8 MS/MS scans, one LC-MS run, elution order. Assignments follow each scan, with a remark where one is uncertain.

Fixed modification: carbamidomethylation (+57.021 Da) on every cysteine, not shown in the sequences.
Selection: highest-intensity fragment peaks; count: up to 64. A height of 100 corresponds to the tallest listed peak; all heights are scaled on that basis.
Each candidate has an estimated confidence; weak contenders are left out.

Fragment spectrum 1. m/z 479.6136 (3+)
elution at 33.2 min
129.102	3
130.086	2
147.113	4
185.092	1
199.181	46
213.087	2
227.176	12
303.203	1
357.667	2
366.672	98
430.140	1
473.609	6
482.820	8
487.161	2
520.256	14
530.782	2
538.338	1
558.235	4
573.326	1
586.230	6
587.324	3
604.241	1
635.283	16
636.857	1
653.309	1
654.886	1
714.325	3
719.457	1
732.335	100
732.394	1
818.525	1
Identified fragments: 147.11: y1 +K | 482.82: y9++ | 654.89: y12++ +SEQ | 129.10: y1-H2O | 130.09: y1-NH3 | 538.34: y10-NH3++ | 530.78: b10-H2O++ | 587.32: b11-H2O++ | 636.86: b12-H2O++ | 473.61: precursor-H2O+++
Best candidate: QSEQPVRPVGLVK (prob. 90%)

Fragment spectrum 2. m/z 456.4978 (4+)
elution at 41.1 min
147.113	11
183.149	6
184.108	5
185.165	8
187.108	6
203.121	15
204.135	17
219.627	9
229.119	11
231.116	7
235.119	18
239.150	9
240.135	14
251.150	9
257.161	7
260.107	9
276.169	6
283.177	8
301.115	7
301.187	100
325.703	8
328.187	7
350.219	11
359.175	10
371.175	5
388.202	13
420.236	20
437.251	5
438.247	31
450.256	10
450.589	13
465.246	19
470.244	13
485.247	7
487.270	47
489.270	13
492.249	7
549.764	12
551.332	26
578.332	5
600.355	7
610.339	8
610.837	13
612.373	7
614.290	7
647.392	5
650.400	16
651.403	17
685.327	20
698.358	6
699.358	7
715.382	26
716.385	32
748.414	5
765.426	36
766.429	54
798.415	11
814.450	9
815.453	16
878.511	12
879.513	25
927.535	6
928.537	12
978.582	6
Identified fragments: 147.11: y1 +K | 485.25: y4 +HNS | 614.29: y5 +E | 685.33: y6 +A | 798.42: y7 +I | 492.25: y9++ +GQ | 549.76: y10++ +D | 612.37: b5
Best candidate: LKLEQIDGQIAEHNSK (prob. 90%)
Apparently also in the isolation window: KQMVIDVLHPGK, charge 3, m/z 455.60; its peaks: 204.14: y2 | 257.16: b2 | 301.19: y3 | 388.20: b3 | 438.25: y4 | 487.27: b4 | 551.33: y5 | 600.36: b5 | 650.40: y6 | 715.38: b6 | 765.43: y7 | 814.45: b7 | 878.51: y8 | 927.54: b8

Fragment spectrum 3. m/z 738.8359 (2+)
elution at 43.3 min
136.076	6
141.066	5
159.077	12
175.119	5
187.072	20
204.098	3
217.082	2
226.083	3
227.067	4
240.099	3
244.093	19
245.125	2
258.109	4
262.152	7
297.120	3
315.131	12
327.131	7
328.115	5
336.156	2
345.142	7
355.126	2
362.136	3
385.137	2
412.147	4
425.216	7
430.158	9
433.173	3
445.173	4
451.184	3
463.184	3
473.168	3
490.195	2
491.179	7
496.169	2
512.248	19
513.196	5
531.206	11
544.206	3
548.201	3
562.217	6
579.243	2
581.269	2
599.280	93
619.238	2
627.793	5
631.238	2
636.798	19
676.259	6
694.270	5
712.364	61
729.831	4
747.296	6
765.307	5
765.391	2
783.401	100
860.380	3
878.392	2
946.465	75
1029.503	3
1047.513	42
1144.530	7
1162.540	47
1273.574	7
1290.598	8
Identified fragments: 175.12: y1 +R | 262.15: y2 +S | 425.22: y3 +Y | 512.25: y4 +S | 599.28: y5 +S | 712.36: y6 +I | 783.40: y7 +A | 946.47: y8 +Y | 1047.51: y9 +T | 1162.54: y10 +D | 1290.60: y11 +Q | 187.07: b2 +GE | 315.13: b3 +Q | 430.16: b4 +D | 531.21: b5 +T | 694.27: b6 +Y | 765.31: b7 +A | 878.39: b8 +I | 245.13: y2-NH3 | 581.27: y5-H2O | 765.39: y7-H2O | 1029.50: y9-H2O | 1144.53: y10-H2O | 1273.57: y11-NH3 | 636.80: y11-H2O++ | 297.12: b3-H2O | 412.15: b4-H2O | 513.20: b5-H2O | 676.26: b6-H2O | 747.30: b7-H2O | 860.38: b8-H2O | 159.08: a2 | 729.83: precursor-H2O++ | 217.08: int DT | 240.10: int EQ-H2O | 244.09: int QD | 258.11: int EQ | 327.13: int QDT-H2O | 336.16: int TYA | 345.14: int QDT | 451.18: int DTYA | 136.08: imm Y
Best candidate: GEQDTYAISSYSR (prob. 99%)

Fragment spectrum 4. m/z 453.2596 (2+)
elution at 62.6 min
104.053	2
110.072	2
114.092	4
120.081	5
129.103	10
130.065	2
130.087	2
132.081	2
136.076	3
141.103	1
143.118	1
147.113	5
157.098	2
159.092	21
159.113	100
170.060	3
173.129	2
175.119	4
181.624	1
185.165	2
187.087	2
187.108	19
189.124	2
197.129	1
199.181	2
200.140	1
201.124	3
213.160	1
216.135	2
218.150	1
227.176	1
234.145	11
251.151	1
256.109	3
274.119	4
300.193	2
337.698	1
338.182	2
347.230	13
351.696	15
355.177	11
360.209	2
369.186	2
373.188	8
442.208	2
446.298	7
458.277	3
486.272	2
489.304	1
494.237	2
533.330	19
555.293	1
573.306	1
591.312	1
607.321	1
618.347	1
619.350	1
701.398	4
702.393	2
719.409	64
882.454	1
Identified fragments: 147.11: y1 +K | 234.15: y2 +S | 347.23: y3 +L | 446.30: y4 +V | 533.33: y5 +S | 719.41: y6 +W | 360.21: y6++ | 187.11: b2 +SV | 373.19: b3 +W | 129.10: y1-H2O | 130.09: y1-NH3 | 216.14: y2-H2O | 701.40: y6-H2O | 351.70: y6-NH3++ | 355.18: b3-H2O | 442.21: b4-H2O | 159.11: a2 | 173.13: int LS-CO | 185.17: int VL-CO | 201.12: int LS | 213.16: int VL | 256.11: int WS-H2O | 274.12: int WS | 300.19: int SVL | 486.27: int WSVL | 159.09: imm W
Best candidate: SVWSVLSK (prob. 99%)
Apparently also in the isolation window: HLQDLMEGLTAK, charge 3, m/z 452.57; its peaks: 218.15: y2 | 251.15: b2 | 489.30: y5 | 494.24: b4 | 607.32: b5 | 618.35: y6

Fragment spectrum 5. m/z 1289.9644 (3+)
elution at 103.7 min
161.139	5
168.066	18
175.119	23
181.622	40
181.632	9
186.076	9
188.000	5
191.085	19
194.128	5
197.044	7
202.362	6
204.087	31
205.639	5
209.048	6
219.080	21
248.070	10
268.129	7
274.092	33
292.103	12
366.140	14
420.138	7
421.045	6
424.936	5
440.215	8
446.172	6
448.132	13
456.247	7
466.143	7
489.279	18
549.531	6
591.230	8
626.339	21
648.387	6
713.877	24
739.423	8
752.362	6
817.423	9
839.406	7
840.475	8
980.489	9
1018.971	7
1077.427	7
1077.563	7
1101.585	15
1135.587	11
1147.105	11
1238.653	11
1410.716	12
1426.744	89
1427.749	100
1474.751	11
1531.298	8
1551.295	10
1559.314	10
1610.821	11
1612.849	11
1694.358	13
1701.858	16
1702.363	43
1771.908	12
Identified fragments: 175.12: y1 +R | 489.28: y5 | 626.34: y6 +H | 739.42: y7 +I | 840.48: y8 +T | 1101.59: y10 +NF | 1426.74: y13 +PVE | 713.88: y13++ | 1612.85: y15 +SV | 1077.56: y21++ | 1559.31: y30++ | 1701.86: y33++ +PST | 219.08: b2 +SM | 466.14: b4 +SC | 448.13: b4-H2O | 191.09: a2 | 440.22: int PVEN | 446.17: int CPST | 456.25: int PSTGL | 1427.75: y13 isotope | 1702.36: y33++ isotope
Best candidate: SMSCPSTGLEEDVLAHIGNVASSVPVENFTIHGGLSR (prob. 90%)

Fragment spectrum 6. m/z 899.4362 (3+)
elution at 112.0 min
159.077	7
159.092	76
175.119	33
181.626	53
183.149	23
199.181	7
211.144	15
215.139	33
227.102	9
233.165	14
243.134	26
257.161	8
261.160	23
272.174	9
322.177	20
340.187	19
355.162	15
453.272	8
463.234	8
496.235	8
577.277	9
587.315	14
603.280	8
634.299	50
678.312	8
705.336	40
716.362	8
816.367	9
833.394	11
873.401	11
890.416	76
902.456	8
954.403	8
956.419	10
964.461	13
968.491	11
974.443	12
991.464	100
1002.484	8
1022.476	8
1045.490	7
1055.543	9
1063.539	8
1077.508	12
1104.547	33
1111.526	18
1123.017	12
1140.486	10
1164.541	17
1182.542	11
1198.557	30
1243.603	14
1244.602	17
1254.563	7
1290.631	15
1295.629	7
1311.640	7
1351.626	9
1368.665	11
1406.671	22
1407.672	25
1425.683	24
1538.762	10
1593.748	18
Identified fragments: 463.23: y4 | 577.28: y5 +N | 634.30: y6 +G | 705.34: y7 +A | 833.39: y8 +Q | 890.42: y9 +G | 991.46: y10 +T | 496.24: y10++ | 1104.55: y11 +I | 1290.63: y12 +W | 243.13: b2 +EL | 340.19: b3 +P | 453.27: b4 +L | 1055.54: b9 | 1243.60: b11 +MG | 1406.67: b12 +Y | 257.16: y2-H2O | 816.37: y8-NH3 | 974.44: y10-NH3 | 322.18: b3-H2O | 215.14: a2 | 159.08: int TG | 183.15: int LP-CO | 211.14: int LP | 227.10: int PE | 355.16: int PEQ | 603.28: int PEQTF | 159.09: imm W | 1244.60: b11 isotope | 1407.67: b12 isotope
Best candidate: ELPLPEQTFMGYWITGQAGNGMQK (prob. 99%)

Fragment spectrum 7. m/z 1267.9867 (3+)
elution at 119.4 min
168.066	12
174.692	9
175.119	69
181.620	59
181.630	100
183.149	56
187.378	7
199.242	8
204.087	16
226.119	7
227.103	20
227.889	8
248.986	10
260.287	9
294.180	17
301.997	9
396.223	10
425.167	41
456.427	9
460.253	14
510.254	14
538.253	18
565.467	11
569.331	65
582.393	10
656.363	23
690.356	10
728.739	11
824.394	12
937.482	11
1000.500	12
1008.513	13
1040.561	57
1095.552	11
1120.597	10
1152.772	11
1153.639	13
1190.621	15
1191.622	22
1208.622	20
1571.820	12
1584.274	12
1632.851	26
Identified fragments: 569.33: y5 | 656.36: y6 +S | 1040.56: y10 | 1153.64: y11 +L | 1571.82: y15 | 1632.85: y31++ | 425.17: b4 | 538.25: b5 +I | 510.25: a5 | 294.18: int PPV
Best candidate: (pyro)-QSEPIPPVNTWEIASLPSTTVTSETLPSSLSPPVEK (prob. 60%)

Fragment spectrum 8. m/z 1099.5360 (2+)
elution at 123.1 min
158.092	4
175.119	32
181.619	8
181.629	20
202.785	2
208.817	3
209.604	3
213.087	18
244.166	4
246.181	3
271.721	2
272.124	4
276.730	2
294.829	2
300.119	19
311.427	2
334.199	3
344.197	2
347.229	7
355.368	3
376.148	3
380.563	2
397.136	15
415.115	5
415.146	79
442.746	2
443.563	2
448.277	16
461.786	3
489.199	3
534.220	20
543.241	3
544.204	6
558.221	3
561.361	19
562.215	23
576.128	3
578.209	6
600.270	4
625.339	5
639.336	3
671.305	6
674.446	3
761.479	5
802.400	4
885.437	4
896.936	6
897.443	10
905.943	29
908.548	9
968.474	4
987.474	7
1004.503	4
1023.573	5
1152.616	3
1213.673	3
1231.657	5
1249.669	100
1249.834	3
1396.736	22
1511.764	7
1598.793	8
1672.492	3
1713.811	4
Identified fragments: 246.18: y2 +VK | 347.23: y3 +T | 448.28: y4 +T | 561.36: y5 +L | 674.45: y6 +I | 761.48: y7 +S | 908.55: y8 +F | 1023.57: y9 +D | 1152.62: y10 +E | 1249.67: y11 +P | 625.34: y11++ | 1396.74: y12 +F | 1511.76: y13 +D | 1598.79: y14 +S | 1713.81: y15 +D | 905.94: y16++ +P | 987.47: y17++ +Y | 600.27: b5 | 1231.66: y11-H2O | 896.94: y16-H2O++ | 213.09: int PD | 300.12: int PDS | 376.15: int YPD | 415.15: int PDSD | 489.20: int DFPE | 562.22: int PDSDF | 897.44: y16-H2O++ isotope
Best candidate: (pyro)-QLYPDSDFPEDFSILTTVK (prob. 99%)

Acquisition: organism=Cricetulus griseus. Sample conditions: strain: CHO-K1GS (non-antibody producing); material: cell pellet; medium: CD FortiCHO with 4 mM L-glutamine; treatment: cycloheximide before harvest; dose: 100 µg/ml for 5 min; time: 96 h (exponential phase). The peptides result from digestion with trypsin. How were the spectra acquired? On Orbitrap Eclipse, using HCD.